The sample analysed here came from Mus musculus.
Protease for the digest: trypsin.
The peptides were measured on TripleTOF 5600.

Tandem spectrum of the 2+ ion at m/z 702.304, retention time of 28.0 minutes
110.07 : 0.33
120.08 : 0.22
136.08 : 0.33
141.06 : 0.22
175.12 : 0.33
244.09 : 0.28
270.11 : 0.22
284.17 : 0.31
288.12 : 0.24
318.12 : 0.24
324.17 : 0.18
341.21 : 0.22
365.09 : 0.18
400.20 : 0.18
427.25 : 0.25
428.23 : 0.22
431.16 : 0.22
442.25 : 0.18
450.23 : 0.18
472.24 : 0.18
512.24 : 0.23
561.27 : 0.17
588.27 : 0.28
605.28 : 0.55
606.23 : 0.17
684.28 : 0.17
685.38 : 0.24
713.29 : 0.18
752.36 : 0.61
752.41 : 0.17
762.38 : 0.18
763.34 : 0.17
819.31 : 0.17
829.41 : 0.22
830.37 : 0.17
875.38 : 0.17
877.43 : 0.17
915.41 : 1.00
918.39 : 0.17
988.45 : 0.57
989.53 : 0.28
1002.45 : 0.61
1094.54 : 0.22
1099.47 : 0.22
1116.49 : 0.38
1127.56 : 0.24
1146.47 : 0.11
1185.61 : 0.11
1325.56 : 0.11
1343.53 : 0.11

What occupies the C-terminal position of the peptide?
That is arginine (R).

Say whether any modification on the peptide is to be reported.
Yes, report carbamidomethylation on C8.

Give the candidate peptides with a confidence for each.
ASENSYFC[+57.0215]QAAR - 99%

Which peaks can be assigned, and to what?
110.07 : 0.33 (unknown)
120.08 : 0.22 (imm F)
136.08 : 0.33 (imm Y)
141.06 : 0.22 (unknown)
175.12 : 0.33 (y1)
244.09 : 0.28 (unknown)
270.11 : 0.22 (b3-H2O)
284.17 : 0.31 (unknown)
288.12 : 0.24 (b3)
318.12 : 0.24 (unknown)
324.17 : 0.18 (unknown)
341.21 : 0.22 (unknown)
365.09 : 0.18 (unknown)
400.20 : 0.18 (unknown)
427.25 : 0.25 (unknown)
428.23 : 0.22 (y4-NH3)
431.16 : 0.22 (unknown)
442.25 : 0.18 (unknown)
450.23 : 0.18 (unknown)
472.24 : 0.18 (unknown)
512.24 : 0.23 (unknown)
561.27 : 0.17 (unknown)
588.27 : 0.28 (y5-NH3)
605.28 : 0.55 (y5)
606.23 : 0.17 (unknown)
684.28 : 0.17 (unknown)
685.38 : 0.24 (unknown)
713.29 : 0.18 (unknown)
752.36 : 0.61 (y6)
752.41 : 0.17 (unknown)
762.38 : 0.18 (unknown)
763.34 : 0.17 (unknown)
819.31 : 0.17 (unknown)
829.41 : 0.22 (unknown)
830.37 : 0.17 (unknown)
875.38 : 0.17 (unknown)
877.43 : 0.17 (unknown)
915.41 : 1.00 (y7)
918.39 : 0.17 (unknown)
988.45 : 0.57 (unknown)
989.53 : 0.28 (unknown)
1002.45 : 0.61 (y8)
1094.54 : 0.22 (unknown)
1099.47 : 0.22 (y9-NH3)
1116.49 : 0.38 (y9)
1127.56 : 0.24 (unknown)
1146.47 : 0.11 (unknown)
1185.61 : 0.11 (unknown)
1325.56 : 0.11 (unknown)
1343.53 : 0.11 (unknown)